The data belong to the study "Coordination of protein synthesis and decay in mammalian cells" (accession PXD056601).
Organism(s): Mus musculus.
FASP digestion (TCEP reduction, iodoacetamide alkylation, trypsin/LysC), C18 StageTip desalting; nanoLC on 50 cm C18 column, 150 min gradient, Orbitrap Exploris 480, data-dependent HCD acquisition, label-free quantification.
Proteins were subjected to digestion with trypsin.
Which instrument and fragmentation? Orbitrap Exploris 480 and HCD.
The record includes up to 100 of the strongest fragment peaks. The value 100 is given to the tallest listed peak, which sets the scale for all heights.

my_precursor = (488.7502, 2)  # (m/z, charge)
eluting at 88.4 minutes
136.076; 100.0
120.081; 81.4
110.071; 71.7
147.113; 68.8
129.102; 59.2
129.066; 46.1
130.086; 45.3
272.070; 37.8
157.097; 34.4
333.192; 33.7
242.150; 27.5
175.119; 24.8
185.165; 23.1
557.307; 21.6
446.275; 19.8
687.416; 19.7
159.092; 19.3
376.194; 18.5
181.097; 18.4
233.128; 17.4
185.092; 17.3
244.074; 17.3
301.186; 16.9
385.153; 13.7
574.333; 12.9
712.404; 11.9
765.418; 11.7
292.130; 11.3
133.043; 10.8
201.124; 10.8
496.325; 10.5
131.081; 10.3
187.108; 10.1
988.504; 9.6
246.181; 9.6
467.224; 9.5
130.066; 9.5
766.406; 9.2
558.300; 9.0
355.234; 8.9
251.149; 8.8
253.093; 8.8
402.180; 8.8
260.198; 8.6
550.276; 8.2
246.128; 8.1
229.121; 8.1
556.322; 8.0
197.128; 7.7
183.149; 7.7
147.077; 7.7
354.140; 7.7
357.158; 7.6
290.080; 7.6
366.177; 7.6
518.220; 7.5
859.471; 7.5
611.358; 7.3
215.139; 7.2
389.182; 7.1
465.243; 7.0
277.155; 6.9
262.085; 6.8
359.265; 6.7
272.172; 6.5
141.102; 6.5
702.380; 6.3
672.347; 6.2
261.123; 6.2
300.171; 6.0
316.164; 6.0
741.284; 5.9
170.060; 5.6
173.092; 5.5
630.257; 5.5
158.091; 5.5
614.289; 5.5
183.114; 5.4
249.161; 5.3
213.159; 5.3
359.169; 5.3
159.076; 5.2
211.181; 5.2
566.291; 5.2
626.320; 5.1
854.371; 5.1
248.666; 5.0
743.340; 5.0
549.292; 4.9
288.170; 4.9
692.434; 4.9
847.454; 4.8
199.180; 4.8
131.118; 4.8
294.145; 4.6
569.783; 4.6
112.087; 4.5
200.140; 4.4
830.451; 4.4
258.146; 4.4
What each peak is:
mz,ion
147.11,y1
333.19,y2
446.28,y3
574.33,y4
687.42,y5
847.45,y6
290.08,b2
129.10,y1-H2O
130.09,y1-NH3
316.16,y2-NH3
556.32,y4-H2O
557.31,y4-NH3
272.07,b2-H2O
385.15,b3-H2O
262.09,a2
355.23,int LQL
402.18,int C[+57.0215]LQ
133.04,immonium C(cam)
159.09,immonium W
Sequence: EC[+57.0215]LQLWK (firm, 99%)
PTMs: carbamidomethylation on C2
Error: +1.1 ppm
Intensity explained: 30%
Protein match: Cap-specific mRNA (nucleoside-2'-O-)-methyltransferase 1 (Cmtr1, Q9DBC3)
Position in protein: 533-539
Taxon: Mus musculus
Precursor neutral mass: 975.486 Da
Order taken from the database: none
Likely interfering peptide: SPYQEFTDHLVK/3 at m/z 488.58, with b2 185.09, y2 246.18, y3 359.27, y4 496.33, y7 859.47, y8 988.50